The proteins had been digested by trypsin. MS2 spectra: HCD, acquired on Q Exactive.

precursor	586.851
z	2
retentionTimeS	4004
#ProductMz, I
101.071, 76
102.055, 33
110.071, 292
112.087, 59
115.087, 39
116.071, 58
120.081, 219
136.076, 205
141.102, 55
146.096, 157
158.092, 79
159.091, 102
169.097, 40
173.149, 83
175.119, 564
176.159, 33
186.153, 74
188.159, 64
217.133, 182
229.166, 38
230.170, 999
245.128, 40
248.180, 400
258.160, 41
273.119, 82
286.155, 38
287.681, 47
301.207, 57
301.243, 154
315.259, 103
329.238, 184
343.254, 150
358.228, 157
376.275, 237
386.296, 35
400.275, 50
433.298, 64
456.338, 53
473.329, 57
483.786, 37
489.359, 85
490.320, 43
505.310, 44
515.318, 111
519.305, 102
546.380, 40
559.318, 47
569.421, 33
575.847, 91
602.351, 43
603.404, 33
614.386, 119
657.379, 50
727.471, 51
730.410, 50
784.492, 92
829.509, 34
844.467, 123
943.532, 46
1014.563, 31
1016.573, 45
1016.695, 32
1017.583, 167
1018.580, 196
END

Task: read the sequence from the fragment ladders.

Since the precursor at m/z 586.851 has charge 2+, its neutral mass is 1171.687 Da.

Start at 19.018 (water plus a proton) and follow the y series from the C-terminus:
y1 175.119: +156.101 = R
y? 559.318: +384.199 = residues left unassigned
y? 844.467: +285.149 = a gap that fits E + R, or V + W (order open)
How far from the last y ion to MH+? 328.23 = V with the terminal +229.16

b ions in order from the N-terminus, measured from a proton (1.007):
b1 329.238: +328.231 = V with the terminal +229.16
b2 515.318: +186.080 = W
b3 614.386: +99.068 = V
b4 727.471: +113.085 = L/I
b5 784.492: +57.021 = G
From the final b ion to the whole peptide (MH+ minus water): 370.19 = residues left unassigned

The complement of y 175.119 lies 214.09 from b 784.492: a gap that fits D + V (order open)

Combined: (tmt)-VWVLG(214.09 Da)R. These steps give only the mass of each gap. L stands for leucine or isoleucine, which have the same mass.

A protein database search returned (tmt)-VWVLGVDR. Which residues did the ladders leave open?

The gap of 214.09 is VD, calculated 214.095.
The whole peptide comes to 1171.692 Da, against 1171.687 measured.

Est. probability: 0.90
Explained peaks: 175.119 = y1 | 559.318 = y5 | 844.467 = y7 | 329.238 = b1 | 515.318 = b2 | 614.386 = b3 | 727.471 = b4 | 784.492 = b5 | 158.092 = y1-NH3 | 273.119 = y2-NH3 | 301.243 = a1 | 112.087 = R-NH3 immonium | 159.091 = W immonium | 230.170 = intact tag